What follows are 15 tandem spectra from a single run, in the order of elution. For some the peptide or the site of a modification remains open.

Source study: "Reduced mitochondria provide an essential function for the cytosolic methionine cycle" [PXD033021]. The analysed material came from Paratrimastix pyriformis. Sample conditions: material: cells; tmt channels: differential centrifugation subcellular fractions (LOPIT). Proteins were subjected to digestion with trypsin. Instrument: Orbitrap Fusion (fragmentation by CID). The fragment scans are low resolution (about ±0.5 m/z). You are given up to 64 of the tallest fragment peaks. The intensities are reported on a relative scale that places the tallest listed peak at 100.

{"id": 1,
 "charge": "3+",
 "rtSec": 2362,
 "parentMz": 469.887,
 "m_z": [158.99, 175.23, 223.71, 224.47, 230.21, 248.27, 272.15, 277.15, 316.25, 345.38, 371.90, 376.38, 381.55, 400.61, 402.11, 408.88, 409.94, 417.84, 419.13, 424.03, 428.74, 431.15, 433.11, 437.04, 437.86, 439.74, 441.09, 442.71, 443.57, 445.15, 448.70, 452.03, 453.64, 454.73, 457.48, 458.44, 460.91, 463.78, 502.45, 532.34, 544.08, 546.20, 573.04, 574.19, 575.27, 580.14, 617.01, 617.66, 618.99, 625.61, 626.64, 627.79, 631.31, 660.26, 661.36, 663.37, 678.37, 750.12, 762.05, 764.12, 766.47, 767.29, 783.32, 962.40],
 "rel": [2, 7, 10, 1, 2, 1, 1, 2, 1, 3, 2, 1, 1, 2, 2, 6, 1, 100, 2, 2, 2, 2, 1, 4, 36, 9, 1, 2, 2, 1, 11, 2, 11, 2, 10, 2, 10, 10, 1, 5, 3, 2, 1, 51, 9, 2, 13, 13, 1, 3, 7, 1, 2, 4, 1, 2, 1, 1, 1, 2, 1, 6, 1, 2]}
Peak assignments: {"175.23": "y1 +R", "223.71": "y3++ +RD", "417.84": "y6++ +WSD", "532.34": "y9++ +GGD", "345.38": "b1 +(tmt)-D", "574.19": "b4 +GGD", "962.40": "b7 +WSD", "617.66": "b9++ +RD", "408.88": "y6-H2O++", "575.27": "b4 M+1"}
Plausible peptides:
#1 (tmt)-DGGDWSDRDR, favoured, 65%
Precursor neutral mass: 1406.639 Da

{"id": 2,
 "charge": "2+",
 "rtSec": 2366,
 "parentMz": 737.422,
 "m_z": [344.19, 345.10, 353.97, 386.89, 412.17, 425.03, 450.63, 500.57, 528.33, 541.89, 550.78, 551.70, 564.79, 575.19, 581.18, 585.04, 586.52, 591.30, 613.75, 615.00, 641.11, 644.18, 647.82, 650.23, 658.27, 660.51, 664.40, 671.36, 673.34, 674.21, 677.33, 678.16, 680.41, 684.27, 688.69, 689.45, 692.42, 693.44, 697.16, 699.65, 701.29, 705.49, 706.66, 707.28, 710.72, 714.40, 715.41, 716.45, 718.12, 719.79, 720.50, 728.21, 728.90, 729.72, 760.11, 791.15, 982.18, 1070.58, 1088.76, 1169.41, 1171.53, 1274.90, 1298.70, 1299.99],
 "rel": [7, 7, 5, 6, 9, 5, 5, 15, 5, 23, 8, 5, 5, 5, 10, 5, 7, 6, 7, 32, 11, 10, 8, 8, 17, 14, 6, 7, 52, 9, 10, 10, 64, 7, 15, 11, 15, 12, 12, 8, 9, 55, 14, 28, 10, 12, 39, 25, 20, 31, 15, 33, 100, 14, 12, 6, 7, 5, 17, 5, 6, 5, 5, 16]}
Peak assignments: {"1088.76": "y11", "714.40": "b4", "615.00": "b10++", "1299.99": "b11 +A", "528.33": "y6-H2O", "1070.58": "y11-H2O", "500.57": "b7++ or y10-H2O++", "728.90": "precursor-H2O++"}
Plausible peptides:
#1 (tmt)-RAQETLATAGAR, uncertain, 55%
Precursor neutral mass: 1472.829 Da

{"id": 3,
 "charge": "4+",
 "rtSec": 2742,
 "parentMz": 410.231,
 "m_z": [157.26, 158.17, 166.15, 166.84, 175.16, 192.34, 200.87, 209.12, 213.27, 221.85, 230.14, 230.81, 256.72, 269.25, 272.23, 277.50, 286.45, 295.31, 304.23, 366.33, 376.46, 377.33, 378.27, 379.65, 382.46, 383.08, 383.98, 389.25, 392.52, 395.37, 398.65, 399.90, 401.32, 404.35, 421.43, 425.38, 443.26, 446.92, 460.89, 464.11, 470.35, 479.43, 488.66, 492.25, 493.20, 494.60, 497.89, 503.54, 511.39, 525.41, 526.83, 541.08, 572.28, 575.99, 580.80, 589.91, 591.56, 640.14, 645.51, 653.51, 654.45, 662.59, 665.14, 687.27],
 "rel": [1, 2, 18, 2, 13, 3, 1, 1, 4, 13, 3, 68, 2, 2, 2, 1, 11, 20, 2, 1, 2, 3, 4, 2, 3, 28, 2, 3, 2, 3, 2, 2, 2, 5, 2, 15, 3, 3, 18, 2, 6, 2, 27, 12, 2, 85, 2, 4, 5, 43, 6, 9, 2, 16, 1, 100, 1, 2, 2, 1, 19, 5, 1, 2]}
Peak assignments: {"175.16": "y1 +R", "166.15": "y2++ +R", "230.81": "y3++ +E", "295.31": "y4++ +E", "395.37": "y6++ +AE", "383.08": "y7+++ +K(tmt)", "377.33": "b1 +(tmt)-F", "492.25": "b2 +D", "425.38": "b3++ +K(tmt)", "460.89": "b4++ +A", "525.41": "b5++ +E", "589.91": "b6++ +E", "654.45": "b7++ +E", "488.66": "b8+++ +R", "443.26": "y3-NH3", "493.20": "b2 M+1"}
Plausible peptides:
#1 (tmt)-FDK(tmt)AEEERR, probable, 95%
Mods: a TMT 6/10/11-plex tag on the N-terminus and a TMT 6/10/11-plex tag on K3
Formula: C65[13C]8H118N18[15N]2O22
Organism: Paratrimastix pyriformis
Precursor neutral mass: 1636.895 Da
Order taken from the database: none

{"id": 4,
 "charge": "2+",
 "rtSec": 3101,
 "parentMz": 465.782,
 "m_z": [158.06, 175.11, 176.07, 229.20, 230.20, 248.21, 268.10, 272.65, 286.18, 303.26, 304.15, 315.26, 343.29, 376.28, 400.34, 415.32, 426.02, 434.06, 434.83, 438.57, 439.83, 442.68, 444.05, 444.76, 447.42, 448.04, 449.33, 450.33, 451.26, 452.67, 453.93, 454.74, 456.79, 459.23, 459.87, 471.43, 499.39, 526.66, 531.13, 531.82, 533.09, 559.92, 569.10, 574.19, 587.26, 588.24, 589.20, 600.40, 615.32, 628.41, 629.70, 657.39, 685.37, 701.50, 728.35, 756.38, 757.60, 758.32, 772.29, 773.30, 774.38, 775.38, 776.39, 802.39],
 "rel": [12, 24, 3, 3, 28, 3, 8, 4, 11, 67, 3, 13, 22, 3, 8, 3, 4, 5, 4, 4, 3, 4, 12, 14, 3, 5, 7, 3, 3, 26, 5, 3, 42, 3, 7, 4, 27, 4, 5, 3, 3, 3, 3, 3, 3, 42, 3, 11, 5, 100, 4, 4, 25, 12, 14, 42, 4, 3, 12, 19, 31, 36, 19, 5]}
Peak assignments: {"175.11": "y1 +R", "303.26": "y3 +GA", "588.24": "y6 +GVE", "343.29": "b1 +(tmt)-I", "400.34": "b2 +G", "499.39": "b3 +V", "628.41": "b4 +E", "685.37": "b5 +G", "756.38": "b6 +A", "158.06": "y1-NH3", "229.20": "y2-NH3", "286.18": "y3-NH3", "315.26": "a1", "471.43": "a3", "600.40": "a4", "657.39": "a5", "456.79": "precursor-H2O++", "589.20": "y6 M+1"}
Plausible peptides:
#1 (tmt)-IGVEGAR, uncertain, 40%
#2 (tmt)-LGVEGAR, uncertain, 40%
Precursor neutral mass: 929.549 Da

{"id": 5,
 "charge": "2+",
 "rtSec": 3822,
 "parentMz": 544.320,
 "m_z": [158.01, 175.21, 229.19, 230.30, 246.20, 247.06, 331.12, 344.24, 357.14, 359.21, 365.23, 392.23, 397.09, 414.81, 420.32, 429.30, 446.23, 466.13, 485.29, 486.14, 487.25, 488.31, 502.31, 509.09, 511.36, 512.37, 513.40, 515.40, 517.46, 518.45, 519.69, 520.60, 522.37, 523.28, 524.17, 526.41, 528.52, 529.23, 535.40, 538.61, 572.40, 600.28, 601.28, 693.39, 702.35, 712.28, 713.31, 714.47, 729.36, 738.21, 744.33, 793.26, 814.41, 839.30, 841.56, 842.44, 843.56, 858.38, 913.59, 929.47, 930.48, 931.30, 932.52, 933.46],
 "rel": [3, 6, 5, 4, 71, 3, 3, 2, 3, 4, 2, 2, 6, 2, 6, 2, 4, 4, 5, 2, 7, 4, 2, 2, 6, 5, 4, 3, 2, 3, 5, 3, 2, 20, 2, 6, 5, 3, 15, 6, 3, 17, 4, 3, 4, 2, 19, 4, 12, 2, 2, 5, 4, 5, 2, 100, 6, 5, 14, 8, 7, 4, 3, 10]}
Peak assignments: {"175.21": "y1 +R", "246.20": "y2 +A", "729.36": "y6", "359.21": "b1 +(tmt)-E", "487.25": "b2 +Q", "600.28": "b3 +I", "713.31": "b4 +L", "842.44": "b5 +E", "913.59": "b6 +A", "229.19": "y2-NH3", "357.14": "y3-H2O", "331.12": "a1", "572.40": "a3", "535.40": "precursor-H2O++", "714.47": "b4 M+1", "843.56": "b5 M+1"}
Plausible peptides:
#1 (tmt)-EQILEAR, probable, 85%
Mods: a TMT 6/10/11-plex tag on the N-terminus
Formula: C44[13C]4H83N12[15N]O15
Organism: Paratrimastix pyriformis
Precursor neutral mass: 1086.625 Da
Order taken from the database: none

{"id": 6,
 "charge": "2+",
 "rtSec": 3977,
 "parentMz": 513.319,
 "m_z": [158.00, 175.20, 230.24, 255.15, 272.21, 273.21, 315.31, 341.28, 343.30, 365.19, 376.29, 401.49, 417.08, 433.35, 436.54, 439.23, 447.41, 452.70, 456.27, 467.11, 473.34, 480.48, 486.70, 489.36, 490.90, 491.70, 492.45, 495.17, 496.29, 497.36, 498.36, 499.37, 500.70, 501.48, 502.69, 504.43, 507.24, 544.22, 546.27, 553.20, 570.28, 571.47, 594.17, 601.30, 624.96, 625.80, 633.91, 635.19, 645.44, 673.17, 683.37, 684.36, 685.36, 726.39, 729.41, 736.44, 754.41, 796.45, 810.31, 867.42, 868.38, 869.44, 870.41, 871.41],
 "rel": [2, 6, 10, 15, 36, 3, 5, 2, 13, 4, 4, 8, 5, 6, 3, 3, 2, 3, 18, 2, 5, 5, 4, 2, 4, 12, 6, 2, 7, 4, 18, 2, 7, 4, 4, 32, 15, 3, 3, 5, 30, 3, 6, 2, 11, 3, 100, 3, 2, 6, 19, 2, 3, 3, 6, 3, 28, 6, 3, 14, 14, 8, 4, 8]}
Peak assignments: {"175.20": "y1 +R", "272.21": "y2 +P", "683.37": "y6", "343.30": "b1 +(tmt)-L", "754.41": "b5", "255.15": "y2-NH3", "341.28": "y3-H2O", "439.23": "y4-NH3", "736.44": "b5-H2O", "315.31": "a1", "456.27": "y4 or b2", "570.28": "y5 or b3", "504.43": "precursor-H2O++", "684.36": "y6 M+1"}
Plausible peptides:
#1 (tmt)-LINPSPR, uncertain, 50%
Precursor neutral mass: 1024.623 Da

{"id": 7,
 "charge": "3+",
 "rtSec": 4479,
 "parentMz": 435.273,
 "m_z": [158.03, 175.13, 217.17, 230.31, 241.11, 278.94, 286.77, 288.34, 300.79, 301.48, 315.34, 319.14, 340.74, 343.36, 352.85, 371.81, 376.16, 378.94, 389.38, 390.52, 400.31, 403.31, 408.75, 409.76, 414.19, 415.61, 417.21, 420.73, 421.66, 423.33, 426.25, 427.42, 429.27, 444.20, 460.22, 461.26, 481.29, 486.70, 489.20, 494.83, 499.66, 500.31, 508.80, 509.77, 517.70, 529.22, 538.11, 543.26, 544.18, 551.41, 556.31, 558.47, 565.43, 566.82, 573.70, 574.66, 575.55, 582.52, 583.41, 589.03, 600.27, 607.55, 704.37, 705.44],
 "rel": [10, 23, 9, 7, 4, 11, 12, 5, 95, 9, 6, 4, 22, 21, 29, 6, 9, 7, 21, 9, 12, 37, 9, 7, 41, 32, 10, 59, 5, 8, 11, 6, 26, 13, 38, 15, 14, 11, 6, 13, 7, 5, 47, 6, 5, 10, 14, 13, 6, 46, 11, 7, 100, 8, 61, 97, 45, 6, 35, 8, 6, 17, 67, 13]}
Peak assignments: {"175.13": "y1 +R", "288.34": "y2 +L", "389.38": "y3 +T", "460.22": "y4 +A", "607.55": "y5 +F", "704.37": "y6 +P", "352.85": "y6++", "481.29": "y8++ +TR", "343.36": "b1 +(tmt)-L", "444.20": "b2 +T", "600.27": "b3 +R", "300.79": "b3++", "508.80": "b7++", "565.43": "b8++ +L", "426.25": "b2-H2O", "582.52": "b3-H2O", "315.34": "a1", "461.26": "y4 M+1", "705.44": "y6 M+1"}
Plausible peptides:
#1 (tmt)-LTRPFATLR, secure, 98%
Mods: a TMT 6/10/11-plex tag on the N-terminus
Formula: C57[13C]4H103N16[15N]O14
Organism: Paratrimastix pyriformis
Precursor neutral mass: 1302.797 Da
Order taken from the database: none

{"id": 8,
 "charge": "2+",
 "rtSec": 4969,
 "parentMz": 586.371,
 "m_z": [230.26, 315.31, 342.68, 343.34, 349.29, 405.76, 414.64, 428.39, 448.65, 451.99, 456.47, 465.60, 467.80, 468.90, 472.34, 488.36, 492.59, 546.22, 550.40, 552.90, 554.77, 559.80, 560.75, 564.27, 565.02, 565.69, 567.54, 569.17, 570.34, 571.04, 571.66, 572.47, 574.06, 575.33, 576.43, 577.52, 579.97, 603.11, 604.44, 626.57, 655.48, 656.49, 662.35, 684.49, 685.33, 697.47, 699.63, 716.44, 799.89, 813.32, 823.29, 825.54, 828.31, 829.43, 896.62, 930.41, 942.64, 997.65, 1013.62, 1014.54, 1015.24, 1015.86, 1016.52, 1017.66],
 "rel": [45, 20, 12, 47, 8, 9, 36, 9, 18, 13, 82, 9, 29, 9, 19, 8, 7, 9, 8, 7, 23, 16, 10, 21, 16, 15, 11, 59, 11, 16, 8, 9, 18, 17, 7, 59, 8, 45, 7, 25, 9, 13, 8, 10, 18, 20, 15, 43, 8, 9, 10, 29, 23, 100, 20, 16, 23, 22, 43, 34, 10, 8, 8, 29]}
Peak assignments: {"546.22": "y5", "603.11": "y6 +G", "716.44": "y7 +L", "829.43": "y8 +L", "343.34": "b1 +(tmt)-I", "456.47": "b2 +L", "569.17": "b3 +L", "626.57": "b4 +G", "697.47": "b5 +A", "825.54": "b6 +Q", "896.62": "b7 +A", "997.65": "b8 +T", "315.31": "a1", "428.39": "a2", "577.52": "precursor-H2O++", "570.34": "b3 M+1"}
Plausible peptides:
#1 (tmt)-ILLGAQATR, secure, 98%
Mods: a TMT 6/10/11-plex tag on the N-terminus
Formula: C49[13C]4H95N14[15N]O14
Organism: Paratrimastix pyriformis
Precursor neutral mass: 1170.727 Da
Order taken from the database: none

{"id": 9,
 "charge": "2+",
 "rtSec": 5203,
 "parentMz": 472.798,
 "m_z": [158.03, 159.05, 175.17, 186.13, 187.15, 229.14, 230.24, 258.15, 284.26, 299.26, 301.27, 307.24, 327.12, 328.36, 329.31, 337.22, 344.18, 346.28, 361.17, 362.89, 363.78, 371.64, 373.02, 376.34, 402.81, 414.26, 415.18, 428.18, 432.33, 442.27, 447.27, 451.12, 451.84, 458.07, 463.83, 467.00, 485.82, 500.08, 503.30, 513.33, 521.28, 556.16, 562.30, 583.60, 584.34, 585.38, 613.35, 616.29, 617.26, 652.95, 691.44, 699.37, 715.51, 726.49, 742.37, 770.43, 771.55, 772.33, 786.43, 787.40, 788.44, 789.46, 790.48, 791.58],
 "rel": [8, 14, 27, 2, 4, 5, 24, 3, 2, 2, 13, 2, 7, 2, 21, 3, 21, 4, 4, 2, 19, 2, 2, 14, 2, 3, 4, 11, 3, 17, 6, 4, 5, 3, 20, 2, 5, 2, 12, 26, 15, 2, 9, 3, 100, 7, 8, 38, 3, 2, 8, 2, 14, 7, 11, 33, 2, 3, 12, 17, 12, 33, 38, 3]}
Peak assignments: none made
Plausible peptides: no confident match
Precursor neutral mass: 943.581 Da

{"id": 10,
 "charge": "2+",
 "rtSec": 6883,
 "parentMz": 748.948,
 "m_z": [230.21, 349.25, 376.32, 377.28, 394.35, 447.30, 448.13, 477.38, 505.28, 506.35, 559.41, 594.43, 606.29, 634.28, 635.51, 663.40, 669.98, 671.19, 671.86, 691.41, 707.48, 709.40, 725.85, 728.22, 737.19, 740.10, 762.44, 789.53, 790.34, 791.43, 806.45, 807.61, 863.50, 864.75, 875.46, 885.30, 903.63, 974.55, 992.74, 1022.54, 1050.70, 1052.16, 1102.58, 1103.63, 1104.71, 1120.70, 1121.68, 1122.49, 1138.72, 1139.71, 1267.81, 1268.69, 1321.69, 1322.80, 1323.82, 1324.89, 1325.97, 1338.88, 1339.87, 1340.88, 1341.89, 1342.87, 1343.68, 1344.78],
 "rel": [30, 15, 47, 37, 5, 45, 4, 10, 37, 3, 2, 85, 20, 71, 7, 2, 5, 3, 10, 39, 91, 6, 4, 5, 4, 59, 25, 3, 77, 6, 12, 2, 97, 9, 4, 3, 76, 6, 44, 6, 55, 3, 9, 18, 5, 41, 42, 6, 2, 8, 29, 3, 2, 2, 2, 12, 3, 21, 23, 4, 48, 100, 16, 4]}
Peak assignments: {"376.32": "y1 +K(tmt)", "447.30": "y2 +A", "594.43": "y3 +M(ox)", "806.45": "y5 +IV", "863.50": "y6 +G", "506.35": "b2 +(tmt)-LY", "634.28": "b3 +Q", "691.41": "b4 +G", "903.63": "b6 +IV", "1050.70": "b7 +M(ox)", "1121.68": "b8 +A", "789.53": "y5-NH3", "974.55": "y7-NH3", "1103.63": "b8-H2O", "606.29": "a3", "663.40": "a4", "1022.54": "a7", "740.10": "precursor-H2O++", "448.13": "y2 M+1", "807.61": "y5 M+1", "1122.49": "b8 M+1"}
Plausible peptides:
#1 (tmt)-LYQGIVM(ox)AK(tmt), uncertain, 40%
#2 (tmt)-LYQGVIM(ox)AK(tmt), outside chance, 20%
Precursor neutral mass: 1495.881 Da

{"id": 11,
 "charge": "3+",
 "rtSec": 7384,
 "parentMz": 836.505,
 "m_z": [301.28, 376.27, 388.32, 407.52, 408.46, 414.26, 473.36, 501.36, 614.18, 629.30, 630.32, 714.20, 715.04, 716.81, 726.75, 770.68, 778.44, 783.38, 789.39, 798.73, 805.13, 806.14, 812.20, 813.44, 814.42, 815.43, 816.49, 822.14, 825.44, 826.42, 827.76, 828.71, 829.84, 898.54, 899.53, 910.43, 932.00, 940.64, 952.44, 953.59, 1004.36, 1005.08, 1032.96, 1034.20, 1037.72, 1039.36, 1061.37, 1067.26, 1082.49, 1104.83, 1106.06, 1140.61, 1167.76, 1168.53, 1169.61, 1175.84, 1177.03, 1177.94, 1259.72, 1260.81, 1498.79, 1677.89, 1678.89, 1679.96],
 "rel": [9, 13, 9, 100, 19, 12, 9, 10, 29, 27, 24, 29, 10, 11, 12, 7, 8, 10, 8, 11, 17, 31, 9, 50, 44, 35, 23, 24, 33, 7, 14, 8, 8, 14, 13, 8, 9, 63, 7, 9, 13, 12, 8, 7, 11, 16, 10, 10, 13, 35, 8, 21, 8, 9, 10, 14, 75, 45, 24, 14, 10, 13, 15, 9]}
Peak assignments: {"376.27": "y1 +K(tmt)", "898.54": "y6", "614.18": "y9++ +ATR", "714.20": "y11++ +AE", "778.44": "y12++ +E", "1004.36": "y16++", "301.28": "b1 +(tmt)-A", "388.32": "b2 +S", "501.36": "b3 +L", "629.30": "b4 +Q", "952.44": "b7 +PLL", "910.43": "b15++", "1037.72": "y7-NH3", "473.36": "a3"}
Plausible peptides:
#1 (tmt)-ASLQPLLEAEATRPLALQK(tmt), probable, 85%
Mods: a TMT 6/10/11-plex tag on the N-terminus and a TMT 6/10/11-plex tag on K19
Formula: C107[13C]8H197N27[15N]2O32
Organism: Paratrimastix pyriformis
Precursor neutral mass: 2506.493 Da
Order taken from the database: P5-L7, A9-E10, A11-R13, P14-L15, A16-Q18

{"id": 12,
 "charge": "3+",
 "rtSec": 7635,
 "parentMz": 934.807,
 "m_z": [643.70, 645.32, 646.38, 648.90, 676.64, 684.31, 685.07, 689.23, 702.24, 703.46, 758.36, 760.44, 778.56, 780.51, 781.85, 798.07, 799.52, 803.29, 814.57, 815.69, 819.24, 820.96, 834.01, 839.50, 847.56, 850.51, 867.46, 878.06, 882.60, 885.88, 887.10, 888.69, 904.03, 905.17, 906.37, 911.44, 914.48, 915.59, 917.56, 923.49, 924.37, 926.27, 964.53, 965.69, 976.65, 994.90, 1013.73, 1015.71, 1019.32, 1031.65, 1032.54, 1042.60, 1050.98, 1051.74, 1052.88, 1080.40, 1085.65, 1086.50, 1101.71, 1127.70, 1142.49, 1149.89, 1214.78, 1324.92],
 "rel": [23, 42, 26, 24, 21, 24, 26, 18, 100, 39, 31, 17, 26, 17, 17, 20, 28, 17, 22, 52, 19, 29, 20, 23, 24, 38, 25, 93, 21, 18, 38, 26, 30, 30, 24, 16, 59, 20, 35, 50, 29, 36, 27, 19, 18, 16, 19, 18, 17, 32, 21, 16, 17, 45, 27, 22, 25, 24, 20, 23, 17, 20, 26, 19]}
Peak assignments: none made
Plausible peptides: unknown
Precursor neutral mass: 2801.399 Da

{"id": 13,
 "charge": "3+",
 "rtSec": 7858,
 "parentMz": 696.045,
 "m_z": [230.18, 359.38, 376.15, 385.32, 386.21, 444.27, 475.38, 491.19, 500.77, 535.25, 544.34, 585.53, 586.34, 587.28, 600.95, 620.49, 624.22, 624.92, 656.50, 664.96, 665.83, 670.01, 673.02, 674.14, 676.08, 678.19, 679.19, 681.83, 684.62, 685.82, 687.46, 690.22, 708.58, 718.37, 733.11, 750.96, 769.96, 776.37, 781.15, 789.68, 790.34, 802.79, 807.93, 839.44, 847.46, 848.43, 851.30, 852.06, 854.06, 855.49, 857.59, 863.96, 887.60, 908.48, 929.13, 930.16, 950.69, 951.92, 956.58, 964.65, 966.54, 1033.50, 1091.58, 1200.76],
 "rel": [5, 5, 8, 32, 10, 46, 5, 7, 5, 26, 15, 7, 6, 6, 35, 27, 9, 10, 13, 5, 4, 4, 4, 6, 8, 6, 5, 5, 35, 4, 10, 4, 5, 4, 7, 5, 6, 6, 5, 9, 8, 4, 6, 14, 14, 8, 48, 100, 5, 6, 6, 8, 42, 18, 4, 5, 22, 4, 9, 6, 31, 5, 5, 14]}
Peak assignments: {"385.32": "y3 +LPR", "839.44": "y8", "620.49": "y11++ +MLR", "684.62": "y12++ +E", "718.37": "b4", "847.46": "b5 +E", "1091.58": "b7 +ML", "624.22": "b8++ +R", "673.02": "b9++ +P", "851.30": "b13++", "908.48": "b14++ +L", "956.58": "b15++ +P", "676.08": "y12-H2O++", "386.21": "y3 M+1", "848.43": "b5 M+1"}
Plausible peptides:
#1 (tmt)-MLLMEMLRPGQGDLPR, probable, 95%
Mods: a TMT 6/10/11-plex tag on the N-terminus
Formula: C87[13C]4H157N24[15N]O24S3
Organism: Paratrimastix pyriformis
Precursor neutral mass: 2085.113 Da
Order taken from the database: M1-M4, M6-L7, G10-D13

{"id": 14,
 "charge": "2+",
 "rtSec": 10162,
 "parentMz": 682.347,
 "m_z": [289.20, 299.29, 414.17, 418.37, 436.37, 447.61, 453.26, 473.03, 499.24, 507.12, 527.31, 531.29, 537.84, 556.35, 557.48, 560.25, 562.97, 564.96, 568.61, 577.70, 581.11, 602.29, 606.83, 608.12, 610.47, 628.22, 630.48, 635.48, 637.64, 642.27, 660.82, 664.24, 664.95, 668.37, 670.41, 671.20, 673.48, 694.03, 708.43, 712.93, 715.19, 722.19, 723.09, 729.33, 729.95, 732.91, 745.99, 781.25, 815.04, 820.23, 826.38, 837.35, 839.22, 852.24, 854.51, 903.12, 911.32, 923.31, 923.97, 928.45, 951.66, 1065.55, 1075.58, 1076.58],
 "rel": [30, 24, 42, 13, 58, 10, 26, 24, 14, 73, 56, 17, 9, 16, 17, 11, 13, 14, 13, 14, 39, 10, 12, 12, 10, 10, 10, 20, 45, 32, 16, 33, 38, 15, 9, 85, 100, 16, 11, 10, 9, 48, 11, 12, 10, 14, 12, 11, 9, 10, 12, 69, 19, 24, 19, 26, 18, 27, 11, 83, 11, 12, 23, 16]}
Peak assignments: none made
Plausible peptides: not identified
Precursor neutral mass: 1362.679 Da

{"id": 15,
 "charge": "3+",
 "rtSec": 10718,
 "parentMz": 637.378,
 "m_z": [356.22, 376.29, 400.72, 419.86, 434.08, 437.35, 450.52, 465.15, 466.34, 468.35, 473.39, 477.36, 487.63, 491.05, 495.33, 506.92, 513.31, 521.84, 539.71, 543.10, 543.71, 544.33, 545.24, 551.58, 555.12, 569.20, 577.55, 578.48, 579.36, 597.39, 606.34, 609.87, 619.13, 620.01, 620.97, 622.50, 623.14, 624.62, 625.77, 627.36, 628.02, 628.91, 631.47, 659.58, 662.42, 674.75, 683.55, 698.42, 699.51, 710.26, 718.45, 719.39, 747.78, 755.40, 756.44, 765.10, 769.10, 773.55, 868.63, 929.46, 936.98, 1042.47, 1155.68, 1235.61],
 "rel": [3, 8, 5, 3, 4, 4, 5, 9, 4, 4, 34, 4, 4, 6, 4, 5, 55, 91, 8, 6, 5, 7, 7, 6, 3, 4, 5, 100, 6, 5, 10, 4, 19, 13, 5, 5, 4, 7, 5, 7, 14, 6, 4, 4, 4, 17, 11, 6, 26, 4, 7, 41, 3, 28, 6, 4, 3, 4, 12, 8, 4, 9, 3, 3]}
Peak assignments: none made
Plausible peptides: unidentified
Precursor neutral mass: 1909.112 Da